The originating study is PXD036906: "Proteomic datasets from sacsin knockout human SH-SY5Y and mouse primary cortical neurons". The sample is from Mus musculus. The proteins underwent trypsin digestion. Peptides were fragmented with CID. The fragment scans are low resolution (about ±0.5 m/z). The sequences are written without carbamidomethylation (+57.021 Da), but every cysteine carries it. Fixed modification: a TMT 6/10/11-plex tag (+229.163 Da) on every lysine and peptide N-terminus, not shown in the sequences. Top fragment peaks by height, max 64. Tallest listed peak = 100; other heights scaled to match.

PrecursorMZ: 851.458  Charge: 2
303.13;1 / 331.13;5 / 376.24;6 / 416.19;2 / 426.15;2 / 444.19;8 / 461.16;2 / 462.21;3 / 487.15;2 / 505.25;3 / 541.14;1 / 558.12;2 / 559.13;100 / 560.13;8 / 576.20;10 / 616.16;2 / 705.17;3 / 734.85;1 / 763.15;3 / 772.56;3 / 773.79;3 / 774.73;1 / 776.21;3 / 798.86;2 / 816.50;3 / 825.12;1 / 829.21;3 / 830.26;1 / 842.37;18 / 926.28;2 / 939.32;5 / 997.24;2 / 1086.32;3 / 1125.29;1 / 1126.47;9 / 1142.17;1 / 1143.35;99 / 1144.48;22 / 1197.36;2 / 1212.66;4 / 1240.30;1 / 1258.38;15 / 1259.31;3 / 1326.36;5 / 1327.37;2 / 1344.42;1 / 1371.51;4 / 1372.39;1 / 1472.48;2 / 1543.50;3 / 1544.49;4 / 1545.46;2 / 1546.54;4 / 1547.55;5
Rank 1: TLN[+0.9840]GFYAEAEK
Assignment confidence: good, 95%
Chemical formula: C72[13C]8H122N14[15N]2O24
Theoretical neutral mass: 1700.9027 Da
Bonds covered: 10 of 10
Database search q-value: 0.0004
Organism: Mus musculus
Precursor neutral mass: 1700.901 Da
Residues the ladder does not order: none
Assigned peaks: 331.13 (b1); 376.24 (y1); 416.19 (a2); 426.15 (b2-H2O); 444.19 (b2); 487.15 (y2-H2O); 505.25 (y2); 541.14 (b3-H2O); 558.12 (y3-H2O); 559.13 (b3); 560.13 (b3 isotope); 576.20 (y3); 616.16 (b4); 705.17 (y4); 763.15 (b5); 776.21 (y5); 842.37 (parent-H2O^2+); 926.28 (b6); 939.32 (y6); 997.24 (b7); 1086.32 (y7); 1126.47 (b8); 1143.35 (y8); 1144.48 (y8 isotope); 1197.36 (b9); 1258.38 (y9); 1259.31 (y9 isotope); 1326.36 (b10); 1327.37 (b10 isotope); 1371.51 (y10); 1372.39 (y10 isotope)